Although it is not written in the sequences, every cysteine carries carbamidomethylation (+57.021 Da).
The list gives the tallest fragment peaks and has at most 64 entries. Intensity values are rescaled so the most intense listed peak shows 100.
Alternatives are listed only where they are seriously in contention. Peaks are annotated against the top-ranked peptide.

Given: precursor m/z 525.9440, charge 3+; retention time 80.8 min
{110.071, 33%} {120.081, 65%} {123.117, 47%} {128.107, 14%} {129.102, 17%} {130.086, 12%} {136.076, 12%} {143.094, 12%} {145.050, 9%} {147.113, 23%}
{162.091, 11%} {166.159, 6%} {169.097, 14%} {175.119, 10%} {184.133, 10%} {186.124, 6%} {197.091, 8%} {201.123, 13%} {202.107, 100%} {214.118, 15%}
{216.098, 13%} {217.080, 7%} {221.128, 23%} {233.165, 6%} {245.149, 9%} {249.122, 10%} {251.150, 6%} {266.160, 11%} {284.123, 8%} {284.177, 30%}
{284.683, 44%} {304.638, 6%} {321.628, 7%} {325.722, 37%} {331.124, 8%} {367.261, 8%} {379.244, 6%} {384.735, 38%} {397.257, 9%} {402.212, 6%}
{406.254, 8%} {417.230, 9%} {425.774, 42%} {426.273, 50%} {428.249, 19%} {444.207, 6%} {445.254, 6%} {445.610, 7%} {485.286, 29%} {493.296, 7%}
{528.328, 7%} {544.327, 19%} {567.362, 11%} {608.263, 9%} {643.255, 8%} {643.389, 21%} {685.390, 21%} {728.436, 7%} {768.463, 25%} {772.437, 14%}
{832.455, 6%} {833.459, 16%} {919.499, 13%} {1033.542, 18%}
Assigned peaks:
147.11	y(1) +K
284.18	y(2) +H
397.26	y(3) +I
544.33	y(4) +F
643.39	y(5) +V
772.44	y(6) +E
919.50	y(7) +F
1033.54	y(8) +N
214.12	b(2) +VN
129.10	y(1)-H2O
130.09	y(1)-NH3
266.16	y(2)-H2O
379.24	y(3)-H2O
197.09	b(2)-NH3
186.12	a(2)
331.12	int NTD
444.21	int NTDI
110.07	Imm-H
120.08	Imm-F
Ranked matches: {"VNTDINFEVFIHK": "99%"}
Formula: C73H110N18O21
Monoisotopic mass: 1574.8093 Da
Mass error: +0.6 ppm
Intensity explained: 30%
Source protein: Ras-related GTP-binding protein D (Rragd, Q7TT45)
Location: 217-229
Species: Mus musculus
Order taken from the database: V1-N2, T3-I5

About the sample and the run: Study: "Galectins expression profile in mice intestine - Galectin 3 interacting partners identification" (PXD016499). Sample: Mus musculus. Recorded for this sample: strain: C57BL/6; material: jejunum enterocytes. Protease for the digest: trypsin. The peptide ions were fragmented by HCD.